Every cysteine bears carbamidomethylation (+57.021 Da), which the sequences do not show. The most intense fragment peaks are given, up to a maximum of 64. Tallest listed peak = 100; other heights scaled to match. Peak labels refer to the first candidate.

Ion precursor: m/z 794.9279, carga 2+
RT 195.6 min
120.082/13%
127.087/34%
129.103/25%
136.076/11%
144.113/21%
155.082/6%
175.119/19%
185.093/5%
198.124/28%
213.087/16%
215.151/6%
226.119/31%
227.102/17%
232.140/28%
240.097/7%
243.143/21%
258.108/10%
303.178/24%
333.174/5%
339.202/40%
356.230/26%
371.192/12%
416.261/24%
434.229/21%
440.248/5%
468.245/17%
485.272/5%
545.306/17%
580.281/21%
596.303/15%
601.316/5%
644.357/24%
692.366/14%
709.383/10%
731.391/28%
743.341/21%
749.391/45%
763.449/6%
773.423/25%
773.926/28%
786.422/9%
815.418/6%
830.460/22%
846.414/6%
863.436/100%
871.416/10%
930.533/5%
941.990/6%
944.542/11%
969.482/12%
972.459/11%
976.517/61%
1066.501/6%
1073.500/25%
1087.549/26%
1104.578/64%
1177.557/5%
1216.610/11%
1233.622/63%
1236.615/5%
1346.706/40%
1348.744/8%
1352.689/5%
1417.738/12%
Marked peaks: {"120.082": "imm. F", "144.113": "a1", "175.119": "y1", "215.151": "a2", "226.119": "b2-NH3", "232.140": "y2", "240.097": "EQ-H2O internal", "243.143": "b2", "258.108": "EQ internal", "303.178": "y3", "339.202": "b3-NH3", "356.230": "b3", "371.192": "LEQ internal", "416.261": "y4", "468.245": "b4-NH3", "485.272": "b4", "545.306": "y5", "596.303": "b5-NH3", "692.366": "y6", "709.383": "y13 2+", "731.391": "y7-H2O", "749.391": "y7", "786.422": "prec-NH3 2+", "846.414": "y8-NH3", "863.436": "y8", "976.517": "y9", "1087.549": "y10-NH3", "1104.578": "y10", "1216.610": "y11-NH3", "1233.622": "y11", "1346.706": "y12", "1417.738": "y13"}
Peptide matches:
1) [+43.0058]-KALEQLNGFELAGR (99%)
Mods: carbamylation on the N-terminus | Chemical formula: C69H113N21O22 | Calculated monoisotopic mass: 1587.8369 Da | Mass error: +2.7 ppm | Share of listed intensity explained: 65% | Cleavages seen: 13 of 13 | Protein's organism: Homo sapiens | Neutral mass: 1587.841 Da

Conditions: Source species: Homo sapiens. Sample conditions: strain: LoVo. Cleavage enzyme: trypsin. The method of fragmentation was HCD.